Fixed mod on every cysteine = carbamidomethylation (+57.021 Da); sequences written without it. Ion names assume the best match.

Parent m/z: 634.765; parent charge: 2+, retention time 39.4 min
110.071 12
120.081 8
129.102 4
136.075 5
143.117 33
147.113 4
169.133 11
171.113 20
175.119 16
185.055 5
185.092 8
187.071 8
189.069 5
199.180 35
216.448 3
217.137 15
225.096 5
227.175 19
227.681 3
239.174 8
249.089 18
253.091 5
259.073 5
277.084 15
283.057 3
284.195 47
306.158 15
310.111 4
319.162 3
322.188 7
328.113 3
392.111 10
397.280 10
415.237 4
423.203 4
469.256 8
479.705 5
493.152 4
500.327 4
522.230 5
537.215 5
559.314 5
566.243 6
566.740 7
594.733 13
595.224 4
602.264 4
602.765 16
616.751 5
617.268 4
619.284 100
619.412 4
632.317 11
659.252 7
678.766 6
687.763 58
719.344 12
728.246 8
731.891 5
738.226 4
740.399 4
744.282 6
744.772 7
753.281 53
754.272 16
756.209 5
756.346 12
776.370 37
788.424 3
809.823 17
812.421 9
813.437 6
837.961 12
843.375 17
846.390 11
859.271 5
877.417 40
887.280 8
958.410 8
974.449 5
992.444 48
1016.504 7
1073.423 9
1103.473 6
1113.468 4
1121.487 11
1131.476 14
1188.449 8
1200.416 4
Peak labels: 175.119 -> y1 +R, 322.188 -> y2 +F, 469.256 -> y3 +F, 632.317 -> y4 +Y, 719.344 -> y5 +S, 776.370 -> y6 +G, 877.417 -> y7 +T, 992.444 -> y8 +D, 1121.487 -> y9 +E, 277.084 -> b2 +M(ox)E, 392.111 -> b3 +D, 1103.473 -> y9-H2O, 259.073 -> b2-H2O, 328.113 -> b3-CH4SO, 249.089 -> a2, 602.765 -> precursor-CH4SO 2+, 120.081 -> imm(F), 136.075 -> imm(Y)
Interpretation: M(ox)EDTGSYFFR
Confidence: 99%
Competing matches: none
Modifications: oxidation on M1
Chemical formula: C56H77N13O19S
Theoretical neutral mass: 1267.5179 Da
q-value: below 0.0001
Observed mass: 1267.515 Da
Stretches of unproven order: none
Likely also present: GIIIMGEDDDSHPSEMR (3+, m/z 634.61): 171.113 -> b2, 284.195 -> b3, 306.158 -> y2, 397.280 -> b4, 522.230 -> y4, 619.284 -> y5, 756.346 -> y6, 843.375 -> y7, 1073.423 -> y9, 1188.449 -> y10

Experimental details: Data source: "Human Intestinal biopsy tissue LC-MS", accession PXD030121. Material from Homo sapiens was analysed. Conditions of this sample: material: colon biopsy tissue; clinical group: severe ulcerative colitis; treatment: none (no infliximab history). Proteolysis was carried out with trypsin. MS instrument: Orbitrap Exploris 480 | fragmentation: HCD.